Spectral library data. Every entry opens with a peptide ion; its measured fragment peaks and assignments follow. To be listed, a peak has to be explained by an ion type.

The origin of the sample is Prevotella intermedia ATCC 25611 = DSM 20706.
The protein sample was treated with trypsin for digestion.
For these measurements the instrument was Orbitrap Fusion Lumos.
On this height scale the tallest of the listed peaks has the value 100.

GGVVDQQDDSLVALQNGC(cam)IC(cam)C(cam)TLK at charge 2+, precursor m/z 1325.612
(129.10,5) = y1-H2O+
(147.11,5) = y1+
(214.12,28) = b3+
(244.09,13) = internal-DQ
(257.12,5) = internal-QQ
(260.20,4) = y2+
(285.19,6) = a4+
(313.19,13) = b4+
(359.12,7) = internal-QDD
(361.24,7) = y3+
(372.15,11) = internal-DQQ
(404.10,4) = internal-C(cam)C(cam)T-H2O
(410.20,6) = b5-H2O+
(422.12,4) = internal-C(cam)C(cam)T
(428.21,10) = b5+
(487.18,8) = internal-DQQD
(521.27,21) = y4+
(535.20,4) = internal-IC(cam)C(cam)T
(538.26,9) = b6-H2O+
(556.27,8) = b6+
(681.31,56) = y5+
(684.33,8) = b7+
(794.39,19) = y6+
(896.37,4) = b9-H2O+
(954.42,11) = y7+
(983.41,8) = b10-H2O+
(1001.42,6) = b10+
(1011.44,45) = y8+
(1096.49,9) = b11-H2O+
(1108.45,9) = y9-NH3+
(1114.50,7) = b11+
(1125.48,52) = y9+
(1195.55,5) = b12-H2O+
(1213.56,4) = b12+
(1235.53,8) = y10-H2O+
(1236.52,36) = y10-NH3+
(1253.54,44) = y10+
(1349.61,4) = y11-NH3+
(1366.62,51) = y11+
(1420.63,13) = y12-NH3+
(1437.66,100) = y12+
(1519.71,5) = y13-NH3+
(1536.73,41) = y13+
(1649.81,12) = y14+
(1736.85,8) = y15+
(1851.88,7) = y16+
(1966.90,8) = y17+
Probability: 99%

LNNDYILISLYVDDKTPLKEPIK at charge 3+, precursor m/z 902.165
(129.10,68) = y1-H2O+
(136.08,94) = immonium Y
(200.14,22) = a2+
(211.11,26) = b2-NH3+
(228.13,70) = b2+
(229.09,22) = internal-NN
(230.08,23) = internal-ND
(249.16,20) = internal-YI-CO
(277.15,28) = internal-YI
(342.18,24) = b3+
(344.12,26) = internal-NND
(357.25,59) = y3+
(364.19,28) = internal-SLY
(393.14,36) = internal-NDY
(440.18,23) = b4-NH3+
(457.20,28) = b4+
(506.22,21) = internal-NDYI
(603.24,33) = b5-NH3+
(773.43,24) = y13++
(824.53,64) = y7+
(873.49,63) = y15++
(925.57,36) = y8+
(930.03,41) = y16++
(986.57,100) = y17++
(1043.11,47) = y18++
(1053.66,39) = y9+
(1168.70,40) = y10+
(1283.72,58) = y11+
(1382.79,28) = y12+
(1383.79,29) = y12+ iso1
(1545.84,51) = y13+
(1745.97,26) = y15+
Probability: 99%

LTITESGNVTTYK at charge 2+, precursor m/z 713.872
(129.10,20) = y1-H2O+
(136.08,4) = immonium Y
(147.11,9) = y1+
(173.13,4) = internal-VT-CO
(185.09,3) = internal-TT-H2O
(187.14,53) = a2+
(197.13,23) = b2-H2O+
(201.12,4) = internal-VT
(203.10,6) = internal-TT
(215.14,57) = b2+
(231.10,7) = internal-TE
(298.18,6) = internal-TIT-H2O
(310.18,9) = y2+
(310.21,25) = b3-H2O+
(316.19,5) = internal-TIT
(411.22,14) = y3+
(411.26,5) = b4-H2O+
(429.27,6) = b4+
(512.27,26) = y4+
(611.34,6) = y5+
(725.38,8) = y6+
(782.40,25) = y7+
(869.43,64) = y8+
(980.47,8) = y9-H2O+
(998.48,50) = y9+
(1081.51,8) = y10-H2O+
(1082.50,6) = y10-NH3+
(1099.52,100) = y10+
(1194.59,5) = y11-H2O+
(1212.61,33) = y11+
(1313.66,7) = y12+
Probability: 99%